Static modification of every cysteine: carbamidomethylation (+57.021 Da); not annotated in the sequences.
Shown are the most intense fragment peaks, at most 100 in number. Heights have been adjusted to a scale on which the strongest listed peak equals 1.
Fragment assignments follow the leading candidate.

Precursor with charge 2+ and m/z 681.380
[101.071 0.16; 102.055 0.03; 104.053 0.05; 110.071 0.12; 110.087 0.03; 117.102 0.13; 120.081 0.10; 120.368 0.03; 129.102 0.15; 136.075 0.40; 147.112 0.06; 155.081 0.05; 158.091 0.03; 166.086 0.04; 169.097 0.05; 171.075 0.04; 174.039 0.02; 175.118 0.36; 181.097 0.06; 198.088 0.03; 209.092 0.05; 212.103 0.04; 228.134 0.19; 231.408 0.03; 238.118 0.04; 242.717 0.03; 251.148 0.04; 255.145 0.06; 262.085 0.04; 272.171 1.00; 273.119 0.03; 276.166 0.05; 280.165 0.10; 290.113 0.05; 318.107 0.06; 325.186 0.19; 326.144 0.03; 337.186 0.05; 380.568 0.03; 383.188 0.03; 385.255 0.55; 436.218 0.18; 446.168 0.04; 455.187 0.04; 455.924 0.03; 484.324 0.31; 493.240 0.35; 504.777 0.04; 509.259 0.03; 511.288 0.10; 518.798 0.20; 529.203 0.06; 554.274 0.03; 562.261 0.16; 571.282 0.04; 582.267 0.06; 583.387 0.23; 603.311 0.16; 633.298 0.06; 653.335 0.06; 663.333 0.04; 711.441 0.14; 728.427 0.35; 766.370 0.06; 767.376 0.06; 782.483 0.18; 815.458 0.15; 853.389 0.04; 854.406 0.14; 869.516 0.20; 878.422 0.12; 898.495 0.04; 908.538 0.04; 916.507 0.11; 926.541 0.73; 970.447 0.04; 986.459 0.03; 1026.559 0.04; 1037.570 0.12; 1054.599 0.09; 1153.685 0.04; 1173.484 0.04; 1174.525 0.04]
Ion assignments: {"y1 +R": 175.12, "y2 +P": 272.17, "y3 +I": 385.26, "y4 +V": 484.32, "y5 +V": 583.39, "y7 +AQ": 782.48, "y8 +S": 869.52, "y9 +G": 926.54, "y10 +Q": 1054.60, "b2 +(pyro)-QP": 209.09, "b4 +VQ": 436.22, "b5 +G": 493.24, "y1-17": 158.09, "y2-17": 255.15, "y9-18": 908.54, "y10-17": 1037.57, "y10-18^2": 518.80, "b6-18": 562.26, "b7-18": 633.30, "a2": 181.10, "a3": 280.17, "internal VQ": 228.13, "internal QGS": 273.12, "internal PVQ": 325.19, "immonium Q": 101.07}
Peptide matches:
1. (pyro)-QPVQGSAQVVIPR: near certain
Theoretical neutral mass: 1360.7463 Da
Share of listed intensity explained: 58%
Bond coverage: 10 of 12
Protein match: Protein Shroom2 (Shroom2, A2ALU4)
Location: 502-514
Species: Mus musculus
Observed mass: 1360.745 Da

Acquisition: In terms of species, the sample is from Mus musculus. Sample details: strain: Pkd1 flox/flox; Pax8rtTA; TetOCre; material: primary kidney cell culture; extract: anti-Anks3 immunoprecipitate, 75 kDa gel band. Digest: trypsin. The mass spectrometer was Q Exactive Plus.